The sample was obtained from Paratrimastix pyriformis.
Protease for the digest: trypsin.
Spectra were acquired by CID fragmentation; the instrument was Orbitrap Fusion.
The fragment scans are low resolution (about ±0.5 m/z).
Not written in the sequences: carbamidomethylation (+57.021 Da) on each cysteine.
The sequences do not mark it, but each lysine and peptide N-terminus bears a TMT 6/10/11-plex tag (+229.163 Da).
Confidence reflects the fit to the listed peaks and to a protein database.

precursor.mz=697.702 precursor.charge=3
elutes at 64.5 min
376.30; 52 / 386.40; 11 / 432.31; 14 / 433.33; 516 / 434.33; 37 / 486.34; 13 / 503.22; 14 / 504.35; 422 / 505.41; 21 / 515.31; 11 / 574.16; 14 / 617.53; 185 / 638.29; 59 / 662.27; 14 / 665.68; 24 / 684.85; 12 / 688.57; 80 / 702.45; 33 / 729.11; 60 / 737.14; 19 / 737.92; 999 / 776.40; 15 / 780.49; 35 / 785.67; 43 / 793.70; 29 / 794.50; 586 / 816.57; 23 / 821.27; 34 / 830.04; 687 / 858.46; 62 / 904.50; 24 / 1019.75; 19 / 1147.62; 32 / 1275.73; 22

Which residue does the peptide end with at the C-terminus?
The residue is lysine (K).

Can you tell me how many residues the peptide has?
15 residues.

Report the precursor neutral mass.
(m/z − 1.00728) × 3 = 2090.084 Da.

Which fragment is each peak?
| m/z | ion |
|---|---|
| 376.30 | y1 |
| 433.33 | y2 |
| 434.33 | y2 M+1 |
| 504.35 | y3 |
| 505.41 | y3 M+1 |
| 617.53 | y4 |
| 638.29 | b9²⁺ |
| 688.57 | y5 |
| 702.45 | b10²⁺ |
| 729.11 | b11-H2O²⁺ |
| 737.92 | b11²⁺ |
| 785.67 | b12-H2O²⁺ |
| 794.50 | b12²⁺ |
| 816.57 | y6 |
| 830.04 | b13²⁺ |
| 858.46 | b14²⁺ |
| 904.50 | b6 |
| 1147.62 | b8 |
| 1275.73 | b9 |

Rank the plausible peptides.
- GVEM[+15.9949]NQDQQQAIAGK	0.99

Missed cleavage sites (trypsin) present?
There are none.